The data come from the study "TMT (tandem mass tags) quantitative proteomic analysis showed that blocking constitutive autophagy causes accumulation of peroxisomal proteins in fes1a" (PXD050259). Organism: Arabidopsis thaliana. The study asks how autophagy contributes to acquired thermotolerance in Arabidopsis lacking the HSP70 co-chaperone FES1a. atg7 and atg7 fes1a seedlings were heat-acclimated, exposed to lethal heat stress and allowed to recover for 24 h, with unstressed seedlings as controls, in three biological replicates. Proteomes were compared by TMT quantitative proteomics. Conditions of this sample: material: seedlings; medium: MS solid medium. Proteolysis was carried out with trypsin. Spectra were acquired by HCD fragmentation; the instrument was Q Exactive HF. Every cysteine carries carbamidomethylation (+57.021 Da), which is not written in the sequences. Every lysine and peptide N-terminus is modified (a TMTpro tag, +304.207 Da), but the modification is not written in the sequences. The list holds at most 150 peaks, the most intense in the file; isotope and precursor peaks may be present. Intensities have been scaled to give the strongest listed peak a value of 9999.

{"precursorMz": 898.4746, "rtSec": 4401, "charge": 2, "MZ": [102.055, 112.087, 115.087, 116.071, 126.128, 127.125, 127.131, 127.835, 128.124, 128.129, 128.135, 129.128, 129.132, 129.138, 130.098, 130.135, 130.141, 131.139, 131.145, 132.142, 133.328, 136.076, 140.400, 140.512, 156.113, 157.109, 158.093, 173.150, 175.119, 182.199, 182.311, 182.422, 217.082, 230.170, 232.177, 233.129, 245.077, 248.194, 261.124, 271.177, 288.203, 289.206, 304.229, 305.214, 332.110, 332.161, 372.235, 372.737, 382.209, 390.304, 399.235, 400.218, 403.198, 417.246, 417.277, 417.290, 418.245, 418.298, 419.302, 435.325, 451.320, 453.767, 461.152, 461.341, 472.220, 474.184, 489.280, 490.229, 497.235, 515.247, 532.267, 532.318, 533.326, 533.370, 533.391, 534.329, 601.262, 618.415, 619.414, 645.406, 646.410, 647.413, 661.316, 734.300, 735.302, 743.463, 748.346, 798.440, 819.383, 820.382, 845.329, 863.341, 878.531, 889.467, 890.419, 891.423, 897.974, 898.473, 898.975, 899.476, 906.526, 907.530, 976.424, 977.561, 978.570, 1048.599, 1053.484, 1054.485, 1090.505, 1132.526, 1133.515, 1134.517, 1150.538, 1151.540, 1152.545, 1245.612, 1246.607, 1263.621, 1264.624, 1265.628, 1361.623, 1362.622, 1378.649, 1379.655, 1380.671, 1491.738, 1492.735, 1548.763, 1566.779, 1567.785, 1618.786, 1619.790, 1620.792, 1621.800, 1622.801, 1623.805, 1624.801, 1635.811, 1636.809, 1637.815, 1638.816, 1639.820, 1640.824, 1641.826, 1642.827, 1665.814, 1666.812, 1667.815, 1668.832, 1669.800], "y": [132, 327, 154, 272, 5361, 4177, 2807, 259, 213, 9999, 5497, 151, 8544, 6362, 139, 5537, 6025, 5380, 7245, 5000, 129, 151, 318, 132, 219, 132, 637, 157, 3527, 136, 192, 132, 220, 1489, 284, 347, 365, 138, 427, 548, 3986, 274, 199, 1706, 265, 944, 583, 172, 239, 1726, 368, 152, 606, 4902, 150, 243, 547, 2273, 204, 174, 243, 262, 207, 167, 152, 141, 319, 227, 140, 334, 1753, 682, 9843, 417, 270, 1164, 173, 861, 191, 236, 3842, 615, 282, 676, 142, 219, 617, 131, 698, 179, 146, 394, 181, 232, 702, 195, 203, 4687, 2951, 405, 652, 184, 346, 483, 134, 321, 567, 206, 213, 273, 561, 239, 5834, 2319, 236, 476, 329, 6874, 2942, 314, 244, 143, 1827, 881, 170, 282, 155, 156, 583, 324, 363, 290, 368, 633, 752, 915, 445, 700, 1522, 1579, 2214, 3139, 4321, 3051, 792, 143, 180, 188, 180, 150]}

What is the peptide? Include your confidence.
IDIPYAASEDELR
Estimated confidence: 99%

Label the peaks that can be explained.
immonium E = 102.055; immonium R-NH3 = 112.087; reporter ion = 126.128; reporter ion = 127.125; reporter ion = 127.131; reporter ion = 128.124; reporter ion = 128.129; reporter ion = 128.135; reporter ion = 129.128; reporter ion = 129.132; reporter ion = 129.138; reporter ion = 130.135; reporter ion = 130.141; reporter ion = 131.139; reporter ion = 131.145; reporter ion = 132.142; immonium Y = 136.076; y1-H2O = 157.109; y1-NH3 = 158.093; y1 = 175.119; internal SE = 217.082; internal PY-CO = 233.129; internal ED = 245.077; internal PY = 261.124; y2-NH3 = 271.177; y2 = 288.203; y2 iso1 = 289.206; tag ion = 305.214; internal SED = 332.110; internal PYA = 332.161; a1 = 390.304; y3-H2O = 399.235; y3-NH3 = 400.218; internal PYAA = 403.198; y3 = 417.246; b1 = 418.298; b1 iso1 = 419.302; internal SEDE = 461.152; internal PYAAS = 490.229; y4-NH3 = 515.247; y4 = 532.267; b2 = 533.326; b2 iso1 = 534.329; a3 = 618.415; a3 iso1 = 619.414; b3 = 646.410; b3 iso1 = 647.413; y5 = 661.316; b4 = 743.463; y6 = 748.346; y7 = 819.383; y7 iso1 = 820.382; a5 = 878.531; precursor-H2O 2+ = 889.467; y8 = 890.419; y8 iso1 = 891.423; precursor 2+ = 898.473; precursor 2+ iso1 = 898.975; precursor 2+ iso2 = 899.476; b5 = 906.526; b5 iso1 = 907.530; b6 = 977.561; b6 iso1 = 978.570; b7 = 1048.599; y9 = 1053.484; y9 iso1 = 1054.485; y10-H2O = 1132.526; y10-NH3 = 1133.515; y10-NH3 iso1 = 1134.517; y10 = 1150.538; y10 iso1 = 1151.540; y10 iso2 = 1152.545; y11-H2O = 1245.612; y11-H2O iso1 = 1246.607; y11 = 1263.621; y11 iso1 = 1264.624; y11 iso2 = 1265.628; y12-NH3 = 1361.623; y12-NH3 iso1 = 1362.622; y12 = 1378.649; y12 iso1 = 1379.655; y12 iso2 = 1380.671